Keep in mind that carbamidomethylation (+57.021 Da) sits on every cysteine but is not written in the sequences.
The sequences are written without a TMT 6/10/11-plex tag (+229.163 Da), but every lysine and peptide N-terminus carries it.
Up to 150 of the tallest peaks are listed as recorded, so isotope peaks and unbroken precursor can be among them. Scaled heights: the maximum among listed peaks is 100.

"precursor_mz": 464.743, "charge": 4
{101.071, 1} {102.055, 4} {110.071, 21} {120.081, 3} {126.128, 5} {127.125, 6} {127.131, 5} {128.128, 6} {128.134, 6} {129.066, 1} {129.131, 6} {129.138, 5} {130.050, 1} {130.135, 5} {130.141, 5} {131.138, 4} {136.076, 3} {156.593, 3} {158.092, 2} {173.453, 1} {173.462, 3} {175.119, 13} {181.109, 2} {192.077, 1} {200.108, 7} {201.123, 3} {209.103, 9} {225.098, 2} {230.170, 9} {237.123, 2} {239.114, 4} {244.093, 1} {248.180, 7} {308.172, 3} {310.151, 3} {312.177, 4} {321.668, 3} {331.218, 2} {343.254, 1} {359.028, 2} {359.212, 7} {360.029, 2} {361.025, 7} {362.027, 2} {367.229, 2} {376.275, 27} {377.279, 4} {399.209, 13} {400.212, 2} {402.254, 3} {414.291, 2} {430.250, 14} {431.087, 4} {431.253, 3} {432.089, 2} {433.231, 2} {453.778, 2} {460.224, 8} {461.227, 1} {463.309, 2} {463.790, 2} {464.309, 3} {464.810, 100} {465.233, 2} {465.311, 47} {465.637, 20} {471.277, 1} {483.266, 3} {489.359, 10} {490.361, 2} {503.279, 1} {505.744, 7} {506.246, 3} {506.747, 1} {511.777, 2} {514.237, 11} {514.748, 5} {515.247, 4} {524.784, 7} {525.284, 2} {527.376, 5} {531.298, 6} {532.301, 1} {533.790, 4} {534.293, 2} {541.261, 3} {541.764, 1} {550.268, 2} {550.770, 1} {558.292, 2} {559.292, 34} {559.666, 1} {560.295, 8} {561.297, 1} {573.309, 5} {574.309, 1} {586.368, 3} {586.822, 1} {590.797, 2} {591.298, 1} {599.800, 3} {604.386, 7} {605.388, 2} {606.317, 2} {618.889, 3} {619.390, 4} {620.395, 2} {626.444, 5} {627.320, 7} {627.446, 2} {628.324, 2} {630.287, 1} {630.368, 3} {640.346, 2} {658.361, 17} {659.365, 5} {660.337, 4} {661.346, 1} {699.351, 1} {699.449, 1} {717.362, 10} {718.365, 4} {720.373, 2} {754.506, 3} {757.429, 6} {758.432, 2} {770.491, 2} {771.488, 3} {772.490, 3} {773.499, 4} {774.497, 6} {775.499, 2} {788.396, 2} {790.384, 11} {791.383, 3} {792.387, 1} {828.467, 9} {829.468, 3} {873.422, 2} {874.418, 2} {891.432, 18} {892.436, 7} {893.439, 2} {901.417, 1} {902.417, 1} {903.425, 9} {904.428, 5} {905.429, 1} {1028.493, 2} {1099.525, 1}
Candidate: EAEVVAHTYLDSHR
Est. probability: 0.99
Chemical formula: C78[13C]4H127N22[15N]O26; Calculated monoisotopic mass: 1854.9427 Da; Bonds covered: 13 of 13; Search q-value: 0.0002; Protein match: Cilia- and flagella-associated protein 161 (CFAP161, Q6P656); Protein positions: 243-256; Taxon: Homo sapiens; Stretches of unproven order: none
What each peak is: 102.055 (imm E), 110.071 (imm H), 126.128 (reporter ion), 127.125 (reporter ion), 127.131 (reporter ion), 128.128 (reporter ion), 128.134 (reporter ion), 129.131 (reporter ion), 129.138 (reporter ion), 130.135 (reporter ion), 130.141 (reporter ion), 131.138 (reporter ion), 136.076 (imm Y), 156.593 (y2++), 158.092 (y1-NH3+), 175.119 (y1+), 181.109 (AH-CO internal), 200.108 (y3++), 209.103 (AH internal), 225.098 (SH internal), 230.170 (whole tag), 239.114 (HT internal), 308.172 (VAH internal), 310.151 (AHT internal), 312.177 (y2+), 331.218 (a1+), 359.212 (b1+), 399.209 (y3+), 400.212 (y3+ 13C), 402.254 (a2+), 430.250 (b2+), 431.253 (b2+ 13C), 483.266 (b7++), 505.744 (y8-H2O++), 506.246 (y8-H2O++ 13C), 506.747 (y8-H2O++ 13C2), 514.237 (y4+), 514.748 (y8++), 515.247 (y8++ 13C), 524.784 (b8-H2O++), 525.284 (b8-H2O++ 13C), 531.298 (a3+), 532.301 (a3+ 13C), 533.790 (b8++), 534.293 (b8++ 13C), 541.261 (y9-H2O++), 541.764 (y9-H2O++ 13C), 550.268 (y9++), 550.770 (y9++ 13C), 559.292 (b3+), 560.295 (b3+ 13C), 561.297 (b3+ 13C2), 590.797 (y10-H2O++), 591.298 (y10-H2O++ 13C), 599.800 (y10++), 606.317 (b9-H2O++), 627.320 (y5+), 628.324 (y5+ 13C), 630.368 (a4+), 640.346 (b4-H2O+), 658.361 (b4+), 659.365 (b4+ 13C), 720.373 (b11-H2O++), 757.429 (b5+), 758.432 (b5+ 13C), 790.384 (y6+), 791.383 (y6+ 13C), 792.387 (y6+ 13C2), 828.467 (b6+), 829.468 (b6+ 13C), 873.422 (y7-H2O+), 874.418 (y7-H2O+ 13C), 891.432 (y7+), 892.436 (y7+ 13C), 893.439 (y7+ 13C2), 1028.493 (y8+), 1099.525 (y9+)
Likely also present: DDLSGADIK [z=3] - 376.275 (y1+), 460.224 (b2+), 489.359 (y2+), 573.309 (b3+), 604.386 (y3+), 660.337 (b4+), 717.362 (b5+), 788.396 (b6+), 903.425 (b7+)

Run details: The material is from Homo sapiens. Sample details: material: sperm from semen; clinical group: normal. Proteins were cut into peptides with trypsin. For these measurements the instrument was Orbitrap Fusion and fragmentation was done by HCD.